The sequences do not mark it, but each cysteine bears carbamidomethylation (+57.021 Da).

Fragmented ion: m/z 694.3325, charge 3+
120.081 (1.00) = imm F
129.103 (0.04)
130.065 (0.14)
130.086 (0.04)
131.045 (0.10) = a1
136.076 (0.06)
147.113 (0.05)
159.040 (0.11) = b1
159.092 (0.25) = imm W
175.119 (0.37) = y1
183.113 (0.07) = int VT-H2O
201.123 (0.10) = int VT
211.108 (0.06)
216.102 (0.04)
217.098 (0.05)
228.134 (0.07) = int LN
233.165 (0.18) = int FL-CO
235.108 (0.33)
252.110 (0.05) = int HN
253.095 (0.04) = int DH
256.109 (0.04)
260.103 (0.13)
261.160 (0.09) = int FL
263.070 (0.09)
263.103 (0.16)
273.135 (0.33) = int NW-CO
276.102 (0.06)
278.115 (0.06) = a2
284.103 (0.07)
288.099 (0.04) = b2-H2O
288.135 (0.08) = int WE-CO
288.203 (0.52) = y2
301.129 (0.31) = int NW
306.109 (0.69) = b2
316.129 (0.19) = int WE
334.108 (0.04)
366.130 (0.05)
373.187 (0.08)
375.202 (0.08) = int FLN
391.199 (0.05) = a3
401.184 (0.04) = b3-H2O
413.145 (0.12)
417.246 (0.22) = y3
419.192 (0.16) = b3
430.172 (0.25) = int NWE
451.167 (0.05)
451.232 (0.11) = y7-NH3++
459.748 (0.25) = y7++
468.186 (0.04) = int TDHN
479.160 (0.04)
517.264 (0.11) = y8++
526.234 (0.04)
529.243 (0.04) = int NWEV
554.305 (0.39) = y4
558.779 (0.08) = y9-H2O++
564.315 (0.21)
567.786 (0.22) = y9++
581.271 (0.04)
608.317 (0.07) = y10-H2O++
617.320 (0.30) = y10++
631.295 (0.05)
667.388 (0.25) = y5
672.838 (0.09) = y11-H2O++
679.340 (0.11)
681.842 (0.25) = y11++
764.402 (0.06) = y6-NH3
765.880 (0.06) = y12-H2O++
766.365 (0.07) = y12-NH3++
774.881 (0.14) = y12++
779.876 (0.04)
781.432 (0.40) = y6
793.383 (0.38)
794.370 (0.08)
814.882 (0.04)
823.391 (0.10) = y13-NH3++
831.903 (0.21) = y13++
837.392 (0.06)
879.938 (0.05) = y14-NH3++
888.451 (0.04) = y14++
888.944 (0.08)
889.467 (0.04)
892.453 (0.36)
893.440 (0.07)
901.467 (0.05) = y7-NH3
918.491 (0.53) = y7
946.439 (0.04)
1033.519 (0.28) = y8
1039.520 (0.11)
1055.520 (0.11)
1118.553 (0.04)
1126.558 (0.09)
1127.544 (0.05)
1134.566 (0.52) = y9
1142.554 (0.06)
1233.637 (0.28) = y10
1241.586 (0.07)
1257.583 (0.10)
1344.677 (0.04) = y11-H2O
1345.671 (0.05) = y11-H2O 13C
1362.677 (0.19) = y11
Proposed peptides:
1. [Carbamyl]-DFLNWEVTDHNLHELR 99%
Modifications: carbamylation on the N-terminus
Chemical formula: C92H133N27O29
Intensity explained: 73%
Backbone bonds with an ion: 15 of 15
Order taken from the database: none

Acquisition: Taxonomy: Homo sapiens. Conditions of this sample: clinical group: histologically normal; time: adult; material: CD4+ T cells; extract: basic reversed-phase peptide fractionation; method: basic reversed-phase fractionation, LTQ Orbitrap Elite; fraction: 10. Fragmentation | HCD.